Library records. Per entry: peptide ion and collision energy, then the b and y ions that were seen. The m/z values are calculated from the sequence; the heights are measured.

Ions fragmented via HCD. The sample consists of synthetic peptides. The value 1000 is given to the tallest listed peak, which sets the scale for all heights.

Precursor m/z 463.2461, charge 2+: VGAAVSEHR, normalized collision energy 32
157.097 [656][b(2)]  175.119 [699][y(1)]  228.134 [436][b(3)]  299.171 [420][b(4)]  314.164 [583][y(5)++]  528.253 [1000][y(4)]
627.321 [528][y(5)]  698.358 [871][y(6)]  826.417 [696][y(8)]

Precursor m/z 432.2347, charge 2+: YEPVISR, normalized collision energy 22
175.119 [4][y(1)]  262.151 [18][y(2)]  286.182 [965][y(5)++]  293.113 [357][b(2)]  350.703 [2][y(6)++]  375.235 [62][y(3)]
390.166 [2][b(3)]  474.303 [31][y(4)]  489.234 [2][b(4)]  571.356 [1000][y(5)]  700.399 [18][y(6)]

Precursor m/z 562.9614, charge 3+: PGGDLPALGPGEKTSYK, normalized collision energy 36
147.113 [241][y(1)]  155.081 [256][b(2)]  212.103 [167][b(3)]  310.176 [107][y(2)]  327.130 [805][b(4)]  397.208 [142][y(3)]
406.711 [27][y(7)++]  440.214 [1000][b(5)]  455.237 [611][y(8)++]  483.748 [412][y(9)++]  498.256 [239][y(4)]  537.267 [51][b(6)]
540.290 [94][y(10)++]  575.809 [30][y(11)++]  608.304 [787][b(7)]  624.335 [255][y(12)++]  626.351 [229][y(5)]  680.877 [38][y(13)++]
721.388 [39][b(8)]  738.391 [23][y(14)++]  755.393 [95][y(6)]  778.409 [44][b(9)]  795.412 [59][y(16)++]  812.415 [398][y(7)]
909.468 [535][y(8)]  966.489 [828][y(9)]  1061.526 [15][b(12)]  1079.573 [170][y(10)]  1150.610 [84][y(11)]  1247.663 [173][y(12)]

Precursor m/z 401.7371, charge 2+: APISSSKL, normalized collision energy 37
132.102 [171][y(1)]  169.097 [712][b(2)]  260.197 [608][y(2)]  282.181 [36][b(3)]  347.229 [351][y(3)]  366.219 [82][y(7)++]
369.213 [27][b(4)]  434.261 [216][y(4)]  521.293 [1000][y(5)]  634.377 [340][y(6)]  731.430 [32][y(7)]

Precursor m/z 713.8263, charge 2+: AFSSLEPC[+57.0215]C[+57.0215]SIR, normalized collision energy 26
175.119 [24][y(1)]  219.113 [108][b(2)]  288.203 [5][y(2)]  306.145 [57][b(3)]  375.235 [14][y(3)]  393.177 [18][b(4)]
396.678 [58][y(6)++]  506.261 [37][b(5)]  517.742 [9][y(8)++]  535.266 [17][y(4)]  561.258 [7][y(9)++]  604.774 [17][y(10)++]
635.304 [58][b(6)]  678.308 [5][y(11)++]  695.296 [19][y(5)]  792.349 [1000][y(6)]  892.387 [2][b(8)]  921.392 [383][y(7)]
1034.476 [116][y(8)]  1121.508 [93][y(9)]  1208.540 [149][y(10)]

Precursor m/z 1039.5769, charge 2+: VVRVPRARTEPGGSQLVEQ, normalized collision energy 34
147.076 [36][y(1)]  199.144 [26][b(2)]  355.245 [158][b(3)]  454.314 [74][b(4)]  688.399 [30][b(13)++]  707.468 [33][b(6)]
795.945 [30][b(15)++]  852.487 [40][b(16)++]  902.021 [127][b(17)++]  914.458 [199][y(9)]  940.508 [26][y(17)++]  966.542 [1000][b(18)++]
1164.696 [41][b(10)]  1371.686 [55][y(13)]  1624.840 [27][y(15)]

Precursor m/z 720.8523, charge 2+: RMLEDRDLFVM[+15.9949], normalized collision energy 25
166.053 [579][y(1)]  265.122 [219][y(2)]  458.719 [733][b(7)++]  515.261 [188][b(8)++]  525.274 [309][y(4)]  530.276 [196][b(4)]
588.795 [323][b(9)++]  638.329 [1000][b(10)++]  645.302 [541][b(5)]  796.402 [411][y(6)]  911.429 [271][y(7)]  916.431 [351][b(7)]

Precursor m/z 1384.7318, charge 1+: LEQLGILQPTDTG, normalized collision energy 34
177.087 [53][y(2)]  243.134 [285][b(2)]  292.114 [47][y(3)]  371.193 [794][b(3)]  393.162 [64][y(4)]  484.277 [190][b(4)]
490.214 [1000][y(5)]  541.298 [542][b(5)]  618.273 [69][y(6)]  654.382 [479][b(6)]  767.466 [110][b(7)]  895.525 [25][b(8)]

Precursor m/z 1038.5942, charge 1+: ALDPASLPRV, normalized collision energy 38
185.128 [12][b(2)]  300.155 [33][b(3)]  371.240 [91][y(3)]  397.208 [15][b(4)]  484.324 [25][y(4)]  555.277 [38][b(6)]
571.356 [12][y(5)]  668.361 [19][b(7)]  739.446 [1000][y(7)]

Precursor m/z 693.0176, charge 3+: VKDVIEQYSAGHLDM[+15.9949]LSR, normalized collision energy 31
175.119 [372][y(1)]  228.171 [464][b(2)]  262.151 [155][y(2)]  343.198 [630][b(3)]  442.266 [201][b(4)]  444.224 [237][y(7)++]
472.735 [217][y(8)++]  508.253 [96][y(9)++]  522.270 [262][y(4)]  551.769 [134][y(10)++]  555.350 [116][b(5)]  633.301 [248][y(11)++]
637.297 [335][y(5)]  684.393 [119][b(6)]  697.330 [211][y(12)++]  750.381 [303][y(6)]  761.851 [517][y(13)++]  818.393 [632][y(14)++]
867.928 [298][y(15)++]  887.440 [328][y(7)]  925.441 [1000][y(16)++]  944.462 [284][y(8)]  1015.499 [213][y(9)]  1102.531 [345][y(10)]
1265.594 [225][y(11)]